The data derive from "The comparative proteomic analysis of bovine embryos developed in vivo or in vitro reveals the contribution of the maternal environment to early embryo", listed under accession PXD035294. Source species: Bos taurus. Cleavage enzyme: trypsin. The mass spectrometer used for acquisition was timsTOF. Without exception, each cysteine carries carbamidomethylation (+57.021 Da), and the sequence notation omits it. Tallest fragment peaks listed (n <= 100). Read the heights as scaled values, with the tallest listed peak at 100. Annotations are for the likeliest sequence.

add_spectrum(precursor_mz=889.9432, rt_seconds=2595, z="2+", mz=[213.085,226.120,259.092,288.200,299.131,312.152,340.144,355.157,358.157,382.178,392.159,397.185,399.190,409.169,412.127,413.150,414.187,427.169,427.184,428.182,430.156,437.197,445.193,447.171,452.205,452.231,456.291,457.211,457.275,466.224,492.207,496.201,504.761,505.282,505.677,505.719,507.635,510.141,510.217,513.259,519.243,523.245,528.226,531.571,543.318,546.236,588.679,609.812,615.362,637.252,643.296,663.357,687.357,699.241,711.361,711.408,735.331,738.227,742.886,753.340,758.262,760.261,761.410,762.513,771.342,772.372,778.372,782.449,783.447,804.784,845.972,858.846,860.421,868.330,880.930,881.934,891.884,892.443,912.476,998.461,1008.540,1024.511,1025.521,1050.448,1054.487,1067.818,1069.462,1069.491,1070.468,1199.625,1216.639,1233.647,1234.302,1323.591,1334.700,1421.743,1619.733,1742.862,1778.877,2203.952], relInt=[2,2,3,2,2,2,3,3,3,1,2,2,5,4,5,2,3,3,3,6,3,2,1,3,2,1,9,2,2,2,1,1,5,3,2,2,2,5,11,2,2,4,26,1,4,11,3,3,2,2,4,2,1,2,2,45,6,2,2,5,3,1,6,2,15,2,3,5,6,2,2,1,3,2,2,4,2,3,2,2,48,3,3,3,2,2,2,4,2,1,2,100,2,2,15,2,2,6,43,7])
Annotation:
  259.092 b2
  288.200 y2
  340.144 b3-H2O
  355.157 internal QPE
  358.157 b3
  427.184 b4-H2O
  445.193 b4
  456.291 y4
  466.224 internal PEAPA
  523.245 internal PQPEA
  528.226 b5-H2O
  543.318 y5
  546.236 b5
  643.296 b6
  711.361 y14++
  711.408 y7
  753.340 b7-H2O
  771.342 b7
  782.449 y8
  880.930 precursor-H2O++
  1008.540 y10
  1050.448 b10-H2O
  1216.639 y12-NH3
  1233.647 y12
  1323.591 b13
  1334.700 y13
  1421.743 y14
  1778.877 precursor
Proposed peptides:
1. EEVSTPQPEAPASPALR - 0.99
Modified residues: none
Formula: C76H123N21O28
Calculated mass: 1777.8846 Da
Mass error: -7.2 ppm
Matched intensity: 65%
Cleavages seen: 11 of 16
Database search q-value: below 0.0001
Protein: 1-aminocyclopropane-1-carboxylate synthase homolog (inactive) like (ACCSL, A0AAA9T1J8)
Residues: 705-721
Taxon: Bos taurus
Order not fixed by the main ion series: P8-E9, P11-A12, P14-A15, L16-R17